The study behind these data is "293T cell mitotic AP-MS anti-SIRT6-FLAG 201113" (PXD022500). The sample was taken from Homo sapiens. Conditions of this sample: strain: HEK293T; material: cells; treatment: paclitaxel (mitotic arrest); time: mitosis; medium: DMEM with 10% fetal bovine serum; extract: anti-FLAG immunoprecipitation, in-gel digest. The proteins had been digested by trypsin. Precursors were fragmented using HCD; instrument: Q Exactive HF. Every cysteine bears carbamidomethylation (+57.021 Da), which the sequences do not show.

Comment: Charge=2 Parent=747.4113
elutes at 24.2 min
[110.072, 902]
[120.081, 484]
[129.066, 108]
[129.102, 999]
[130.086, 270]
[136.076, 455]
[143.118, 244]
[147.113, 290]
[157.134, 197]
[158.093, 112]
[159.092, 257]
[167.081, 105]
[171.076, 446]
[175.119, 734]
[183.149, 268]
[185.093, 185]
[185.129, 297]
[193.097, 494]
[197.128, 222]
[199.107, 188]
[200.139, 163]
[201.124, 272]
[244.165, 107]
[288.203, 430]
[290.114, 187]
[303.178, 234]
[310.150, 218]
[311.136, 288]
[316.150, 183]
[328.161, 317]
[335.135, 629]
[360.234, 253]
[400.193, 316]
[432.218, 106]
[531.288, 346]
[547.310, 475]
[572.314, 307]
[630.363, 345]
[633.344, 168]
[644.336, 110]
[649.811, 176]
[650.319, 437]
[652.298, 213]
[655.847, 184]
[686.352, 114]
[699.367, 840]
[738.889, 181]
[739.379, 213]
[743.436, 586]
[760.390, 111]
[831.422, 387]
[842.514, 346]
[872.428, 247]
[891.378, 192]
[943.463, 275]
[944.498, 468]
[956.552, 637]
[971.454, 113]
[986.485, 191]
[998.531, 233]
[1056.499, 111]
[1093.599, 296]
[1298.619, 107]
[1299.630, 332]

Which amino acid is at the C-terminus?
Arginine, i.e. R.

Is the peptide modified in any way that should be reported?
Nope.

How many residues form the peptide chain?
It contains 14 residues.

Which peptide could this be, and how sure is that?
ALSEHNVLVVEGAR, probability 0.99

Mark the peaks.
110.072  imm(H)
175.119  y1
956.552  y9
743.436  y7
547.310  y10++
531.288  y5
842.514  y8
630.363  y6
185.129  b2
1093.599  y10
303.178  y3
652.298  b6
157.134  a2
738.889  precursor-NH3++
158.093  y1-NH3
244.165  a3
432.218  y4

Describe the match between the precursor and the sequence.
The theoretical value, m/z 747.4072, yields a relative error of +5.5 ppm.

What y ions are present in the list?
y1, y3, y4, y5, y6, y7, y8, y9 and y10.

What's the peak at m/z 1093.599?
m/z 1093.599: y10, the last 10 residues (HNVLVVEGAR), charge 1+.